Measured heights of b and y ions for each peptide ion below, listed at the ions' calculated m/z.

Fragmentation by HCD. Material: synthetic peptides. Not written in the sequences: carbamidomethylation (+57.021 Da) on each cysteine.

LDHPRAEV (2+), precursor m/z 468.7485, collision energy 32
(118.086;3) = y1; (229.118;4) = b2; (345.688;4) = b6++; (354.693;31) = y6++;
(366.177;14) = b3; (410.209;7) = b7++; (412.206;9) = y7++; (474.267;3) = y4;
(571.320;100) = y5; (690.368;1) = b6; (708.379;20) = y6; (819.411;2) = b7;
(823.406;7) = y7

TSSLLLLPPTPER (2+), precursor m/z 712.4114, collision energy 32
(175.119;1) = y1; (276.119;2) = b3; (348.687;2) = y6++; (389.203;4) = b4;
(401.214;2) = y3; (502.287;8) = b5; (599.315;3) = y5; (615.371;7) = b6;
(696.367;100) = y6; (728.455;2) = b7; (809.452;22) = y7; (922.536;20) = y8;
(1035.620;8) = y9

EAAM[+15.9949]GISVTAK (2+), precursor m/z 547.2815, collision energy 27
(147.113;17) = y1; (201.087;25) = b2; (218.150;23) = y2; (272.124;17) = b3;
(319.198;43) = y3; (411.723;17) = y8++; (418.266;14) = y4; (419.159;7) = b4;
(447.242;17) = y9++; (476.181;2) = b5; (482.760;1) = y10++; (505.298;98) = y5;
(589.265;3) = b6; (618.382;14) = y6; (675.404;100) = y7; (822.439;11) = y8;
(893.476;8) = y9

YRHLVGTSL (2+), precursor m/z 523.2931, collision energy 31
(110.071;31) = imm. H; (132.102;25) = y1; (219.134;100) = y2; (285.661;11) = b4++;
(320.172;21) = b2; (335.195;17) = b5++; (363.711;22) = y7++; (377.203;7) = y4;
(414.230;49) = b7++; (457.231;27) = b3; (457.746;30) = b8++; (476.271;9) = y5;
(570.315;49) = b4; (669.383;93) = b5; (726.405;43) = b6; (827.452;28) = b7;
(914.484;12) = b8

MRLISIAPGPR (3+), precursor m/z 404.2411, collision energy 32
(175.119;7) = y1; (201.120;2) = b3++; (213.627;32) = y4++; (249.145;2) = y5++;
(272.172;6) = y2; (288.149;4) = b2; (301.178;2) = b5++; (329.193;21) = y3;
(401.233;3) = b3; (426.246;100) = y4; (497.283;15) = y5; (514.317;5) = b4;
(601.349;39) = b5; (610.367;1) = y6; (697.399;2) = y7; (714.433;22) = b6;
(785.470;4) = b7

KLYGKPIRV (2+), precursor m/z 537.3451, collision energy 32
(242.186;9) = b2; (335.224;2) = y6++; (405.250;7) = b3; (416.756;24) = y7++;
(462.271;2) = b4; (473.298;13) = y8++; (478.806;4) = b8++; (484.324;37) = y4;
(590.366;4) = b5; (612.419;6) = y5; (669.441;41) = y6; (832.504;100) = y7;
(945.588;41) = y8

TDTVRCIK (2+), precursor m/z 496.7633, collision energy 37
(147.113;60) = y1; (217.082;98) = b2; (260.197;8) = y2; (318.130;9) = b3;
(388.726;83) = y6++; (420.228;15) = y3; (446.239;33) = y7++; (573.299;12) = b5;
(576.329;17) = y4; (675.397;51) = y5; (733.330;45) = b6; (776.445;100) = y6;
(846.414;14) = b7; (891.472;47) = y7